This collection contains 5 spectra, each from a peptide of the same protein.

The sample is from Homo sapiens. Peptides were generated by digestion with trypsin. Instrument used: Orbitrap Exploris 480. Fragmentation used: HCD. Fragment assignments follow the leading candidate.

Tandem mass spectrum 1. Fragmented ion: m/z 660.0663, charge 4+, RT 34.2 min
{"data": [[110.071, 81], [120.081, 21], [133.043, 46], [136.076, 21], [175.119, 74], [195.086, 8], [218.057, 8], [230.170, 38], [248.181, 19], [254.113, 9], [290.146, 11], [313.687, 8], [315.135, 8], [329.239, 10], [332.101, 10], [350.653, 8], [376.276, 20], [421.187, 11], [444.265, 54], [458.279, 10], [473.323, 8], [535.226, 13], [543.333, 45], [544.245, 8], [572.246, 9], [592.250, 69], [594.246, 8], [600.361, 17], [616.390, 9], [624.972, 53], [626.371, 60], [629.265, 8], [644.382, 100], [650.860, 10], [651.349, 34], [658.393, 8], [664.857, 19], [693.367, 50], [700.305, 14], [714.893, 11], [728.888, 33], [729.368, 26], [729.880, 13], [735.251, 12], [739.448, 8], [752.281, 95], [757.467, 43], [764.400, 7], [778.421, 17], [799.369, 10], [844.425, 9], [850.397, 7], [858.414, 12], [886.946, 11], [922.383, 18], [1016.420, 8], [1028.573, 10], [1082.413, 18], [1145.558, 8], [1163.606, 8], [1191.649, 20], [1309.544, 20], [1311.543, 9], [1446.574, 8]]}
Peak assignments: [(175.119, "y1+ +R"), (290.146, "y2+ +D"), (421.187, "y3+ +M"), (535.226, "y4+ +N"), (592.250, "y5+ +G"), (752.281, "y6+ +C(cam)"), (922.383, "y8+ +GL"), (1082.413, "y9+ +C(cam)"), (1309.544, "y12+ +GAV"), (329.239, "b1+ +(tmt)-V"), (444.265, "b2+ +D"), (543.333, "b3+ +V"), (644.382, "b4+ +T"), (757.467, "b5+ +L"), (1028.573, "b8+ +PSS"), (1191.649, "b9+ +Y"), (664.857, "b10++ +H"), (693.367, "b11++ +G"), (728.888, "b12++ +A"), (778.421, "b13++ +V"), (886.946, "b15++ +C(cam)G"), (735.251, "y6-NH3+"), (626.371, "b4-H2O+"), (739.448, "b5-H2O+"), (616.390, "a4+"), (195.086, "int. HG"), (218.057, "int. C(cam)G"), (332.101, "int. C(cam)GN"), (572.246, "int. PSSYH"), (629.265, "int. PSSYHG"), (110.071, "Imm-H"), (133.043, "Imm-C(cam)"), (136.076, "Imm-Y"), (230.170, "intact tag")]
Rank 1: (tmt)-VDVTLPSSYHGAVC(cam)GLC(cam)GNMDR (prob. 99%)

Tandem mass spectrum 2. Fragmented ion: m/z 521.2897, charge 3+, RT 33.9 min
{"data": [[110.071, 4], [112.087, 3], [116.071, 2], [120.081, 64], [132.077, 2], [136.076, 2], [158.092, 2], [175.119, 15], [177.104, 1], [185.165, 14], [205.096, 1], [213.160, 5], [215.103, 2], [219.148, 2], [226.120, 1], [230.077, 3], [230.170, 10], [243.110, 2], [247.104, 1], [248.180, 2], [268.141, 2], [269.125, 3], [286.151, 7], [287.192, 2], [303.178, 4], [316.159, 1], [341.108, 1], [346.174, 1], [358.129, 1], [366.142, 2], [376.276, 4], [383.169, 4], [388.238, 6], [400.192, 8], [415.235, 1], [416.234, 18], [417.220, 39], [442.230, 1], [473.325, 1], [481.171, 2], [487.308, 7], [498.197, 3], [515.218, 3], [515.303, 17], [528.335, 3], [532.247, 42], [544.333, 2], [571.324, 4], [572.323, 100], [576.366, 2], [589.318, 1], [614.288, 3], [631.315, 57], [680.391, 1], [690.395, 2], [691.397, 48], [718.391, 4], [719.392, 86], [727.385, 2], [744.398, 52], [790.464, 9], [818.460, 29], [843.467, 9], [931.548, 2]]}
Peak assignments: [(175.119, "y1+ +R"), (303.178, "y2+ +Q"), (417.220, "y3+ +N"), (532.247, "y4+ +D"), (631.315, "y5+ +V"), (316.159, "y5++"), (744.398, "y6+ +L"), (843.467, "y7+ +V"), (287.192, "b1+ +(tmt)-G"), (416.234, "b2+ +E"), (515.303, "b3+ +V"), (572.323, "b4+ +G"), (719.392, "b5+ +F"), (818.460, "b6+ +V"), (931.548, "b7+ +L"), (158.092, "y1-NH3+"), (286.151, "y2-NH3+"), (400.192, "y3-NH3+"), (515.218, "y4-NH3+"), (614.288, "y5-NH3+"), (388.238, "a2+"), (487.308, "a3+"), (544.333, "a4+"), (691.397, "a5+"), (790.464, "a6+"), (177.104, "int. GF-CO"), (185.165, "int. VL-CO"), (205.096, "int. GF"), (213.160, "int. VL"), (215.103, "int. VD"), (230.077, "int. DN"), (243.110, "int. NQ"), (442.230, "int. LVDN"), (112.087, "Imm-R-NH3"), (120.081, "Imm-F"), (230.170, "intact tag")]
Rank 1: (tmt)-GEVGFVLVDNQR (prob. 99%)

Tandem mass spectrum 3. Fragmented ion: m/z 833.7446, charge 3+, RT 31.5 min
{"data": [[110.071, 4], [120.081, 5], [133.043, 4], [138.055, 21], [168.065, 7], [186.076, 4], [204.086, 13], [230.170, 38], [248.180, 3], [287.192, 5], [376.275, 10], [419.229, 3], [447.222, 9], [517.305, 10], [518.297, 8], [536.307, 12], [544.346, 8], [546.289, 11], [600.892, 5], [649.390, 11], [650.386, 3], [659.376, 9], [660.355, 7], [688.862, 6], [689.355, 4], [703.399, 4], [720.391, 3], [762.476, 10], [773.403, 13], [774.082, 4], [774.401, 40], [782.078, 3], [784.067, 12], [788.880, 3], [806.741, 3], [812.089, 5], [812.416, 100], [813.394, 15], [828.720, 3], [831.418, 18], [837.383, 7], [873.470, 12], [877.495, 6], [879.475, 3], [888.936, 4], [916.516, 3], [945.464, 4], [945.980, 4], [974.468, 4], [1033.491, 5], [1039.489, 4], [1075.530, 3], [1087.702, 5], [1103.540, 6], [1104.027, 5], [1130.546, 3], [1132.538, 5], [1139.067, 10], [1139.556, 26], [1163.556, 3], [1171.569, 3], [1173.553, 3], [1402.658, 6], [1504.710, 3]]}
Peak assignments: [(376.275, "y1+ +K(tmt)"), (536.307, "y2+ +C(cam)"), (649.390, "y3+ +L"), (762.476, "y4+ +I"), (877.495, "y5+ +D"), (517.305, "y6++ +R"), (660.355, "y10++"), (287.192, "b1+ +(tmt)-G"), (447.222, "b2+ +C(cam)"), (546.289, "b3+ +V"), (659.376, "b4+ +L"), (774.401, "b5+ +D"), (873.470, "b6+ +V"), (1033.491, "b7+ +C(cam)"), (1173.553, "b9-CH4SO+"), (419.229, "a2+"), (518.297, "a3+"), (812.416, "p-CH4SO+++"), (133.043, "Imm-C(cam)"), (230.170, "intact tag")]
Rank 1: (tmt)-GC(cam)VLDVC(cam)M(ox)GGGDRDILC(cam)K(tmt) (prob. 99%)

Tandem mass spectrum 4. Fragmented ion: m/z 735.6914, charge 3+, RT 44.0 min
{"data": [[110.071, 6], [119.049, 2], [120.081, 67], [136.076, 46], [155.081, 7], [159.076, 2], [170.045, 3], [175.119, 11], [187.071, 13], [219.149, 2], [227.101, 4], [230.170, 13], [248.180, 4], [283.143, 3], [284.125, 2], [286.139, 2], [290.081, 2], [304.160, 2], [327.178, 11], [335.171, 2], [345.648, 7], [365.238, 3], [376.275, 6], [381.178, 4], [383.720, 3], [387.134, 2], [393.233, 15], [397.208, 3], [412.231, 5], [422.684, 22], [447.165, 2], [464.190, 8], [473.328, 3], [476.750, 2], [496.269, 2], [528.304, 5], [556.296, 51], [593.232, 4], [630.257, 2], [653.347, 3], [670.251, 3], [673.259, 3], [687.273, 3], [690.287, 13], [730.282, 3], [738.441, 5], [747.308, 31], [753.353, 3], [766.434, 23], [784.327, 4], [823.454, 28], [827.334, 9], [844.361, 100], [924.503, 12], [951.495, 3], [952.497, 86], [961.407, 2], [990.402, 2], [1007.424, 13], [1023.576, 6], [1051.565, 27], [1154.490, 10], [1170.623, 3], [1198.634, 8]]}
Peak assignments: [(175.119, "y1+ +R"), (304.160, "y2+ +E"), (464.190, "y3+ +C(cam)"), (593.232, "y4+ +E"), (690.287, "y5+ +P"), (345.648, "y5++"), (747.308, "y6+ +G"), (844.361, "y7+ +P"), (422.684, "y7++"), (1007.424, "y8+ +Y"), (1154.490, "y9+ +F"), (393.233, "b1+ +(tmt)-Y"), (556.296, "b2+ +Y"), (653.347, "b3+ +P"), (766.434, "b4+ +L"), (823.454, "b5+ +G"), (952.497, "b6+ +E"), (1051.565, "b7+ +V"), (1198.634, "b8+ +F"), (447.165, "y3-NH3+"), (673.259, "y5-NH3+"), (730.282, "y6-NH3+"), (827.334, "y7-NH3+"), (990.402, "y8-NH3+"), (365.238, "a1+"), (528.304, "a2+"), (738.441, "a4+"), (924.503, "a6+"), (1023.576, "a7+"), (155.081, "int. PG"), (159.076, "int. GE-CO"), (187.071, "int. GE"), (227.101, "int. PE"), (284.125, "int. GPE"), (286.139, "int. GEV"), (290.081, "int. EC(cam)"), (381.178, "int. PGPE"), (387.134, "int. PEC(cam)"), (397.208, "int. PLGE"), (670.251, "int. PGPEC(cam)E"), (120.081, "Imm-F"), (136.076, "Imm-Y"), (230.170, "intact tag")]
Rank 1: (tmt)-YYPLGEVFYPGPEC(cam)ER (prob. 99%)

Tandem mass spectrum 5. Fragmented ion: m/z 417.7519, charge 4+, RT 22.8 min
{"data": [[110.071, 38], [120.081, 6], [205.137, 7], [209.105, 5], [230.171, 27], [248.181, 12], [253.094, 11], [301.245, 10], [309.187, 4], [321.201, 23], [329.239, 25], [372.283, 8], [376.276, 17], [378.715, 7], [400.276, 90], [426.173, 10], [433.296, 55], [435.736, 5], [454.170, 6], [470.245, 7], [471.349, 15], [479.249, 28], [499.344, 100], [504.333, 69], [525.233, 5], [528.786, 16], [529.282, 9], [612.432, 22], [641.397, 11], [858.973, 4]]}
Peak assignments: [(376.276, "y1+ +K(tmt)"), (433.296, "y2+ +G"), (504.333, "y3+ +A"), (641.397, "y4+ +H"), (321.201, "y4++"), (378.715, "y5++ +D"), (435.736, "y6++ +N"), (479.249, "y7++ +S"), (528.786, "y8++ +V"), (329.239, "b1+ +(tmt)-V"), (400.276, "b2+ +A"), (499.344, "b3+ +V"), (612.432, "b4+ +I"), (470.245, "y7-H2O++"), (301.245, "a1+"), (372.283, "a2+"), (471.349, "a3+"), (209.105, "int. HA"), (253.094, "int. DH"), (454.170, "int. SNDH"), (110.071, "Imm-H"), (230.171, "intact tag")]
Rank 1: (tmt)-VAVIVSNDHAGK(tmt) (prob. 99%)

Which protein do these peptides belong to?
IgGFc-binding protein (FCGBP, Q9Y6R7).